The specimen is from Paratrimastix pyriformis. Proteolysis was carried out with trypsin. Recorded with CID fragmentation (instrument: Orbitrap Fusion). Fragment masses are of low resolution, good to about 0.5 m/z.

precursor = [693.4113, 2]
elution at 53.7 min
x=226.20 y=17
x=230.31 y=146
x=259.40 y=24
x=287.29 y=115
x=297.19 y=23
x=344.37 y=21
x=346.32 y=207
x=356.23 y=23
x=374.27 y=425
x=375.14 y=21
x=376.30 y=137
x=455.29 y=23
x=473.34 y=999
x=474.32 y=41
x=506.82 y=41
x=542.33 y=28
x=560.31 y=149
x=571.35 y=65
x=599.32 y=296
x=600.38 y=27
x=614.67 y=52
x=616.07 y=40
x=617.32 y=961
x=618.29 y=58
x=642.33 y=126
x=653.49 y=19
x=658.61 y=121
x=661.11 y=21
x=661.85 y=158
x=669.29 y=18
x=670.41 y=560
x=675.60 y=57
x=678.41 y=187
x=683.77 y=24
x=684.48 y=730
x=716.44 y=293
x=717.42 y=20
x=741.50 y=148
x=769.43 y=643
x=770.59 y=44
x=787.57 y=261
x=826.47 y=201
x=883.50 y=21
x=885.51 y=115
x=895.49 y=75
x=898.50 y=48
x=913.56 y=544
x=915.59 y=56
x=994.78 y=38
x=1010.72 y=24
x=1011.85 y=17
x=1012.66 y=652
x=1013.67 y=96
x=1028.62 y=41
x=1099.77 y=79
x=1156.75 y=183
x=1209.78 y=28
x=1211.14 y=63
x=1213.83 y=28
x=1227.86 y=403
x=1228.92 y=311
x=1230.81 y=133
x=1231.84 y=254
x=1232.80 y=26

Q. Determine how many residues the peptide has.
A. It has 10 residues.

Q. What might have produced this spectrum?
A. [+229.1629]-GSPQAVGSPK[+229.1629]
Assignment confidence: 0.99

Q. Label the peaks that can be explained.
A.
y2+: 473.34
y4+: 617.32
prec-H2O++: 684.48
y8+: 1012.66
b6+: 769.43
b5+: 670.41
b8+: 913.56
b2+: 374.27
b4+: 599.32
y5+: 716.44
y6+: 787.57
a2+: 346.32
b7+: 826.47
y3+: 560.31
a6+: 741.50
y1+: 376.30
a8+: 885.51
b1+: 287.29
y8+ isotope: 1013.67
y9+: 1099.77
b8-H2O+: 895.49
a4+: 571.35
y4+ isotope: 618.29
y7+: 915.59
y7-NH3+: 898.50
b6+ isotope: 770.59
y8++: 506.82
y2+ isotope: 474.32
y3-H2O+: 542.33
y2-H2O+: 455.29
b2-H2O+: 356.23
b2+ isotope: 375.14
y5+ isotope: 717.42

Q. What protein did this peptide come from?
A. BOS complex subunit NCLN (PAPYR_1996, A0ABQ8UQJ0), residues 143 to 152.

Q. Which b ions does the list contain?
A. b1, b2, b4, b5, b6, b7 and b8.

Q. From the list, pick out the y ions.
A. y1, y2, y3, y4, y5, y6, y7, y8 and y9.

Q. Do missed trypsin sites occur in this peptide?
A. Count: 0.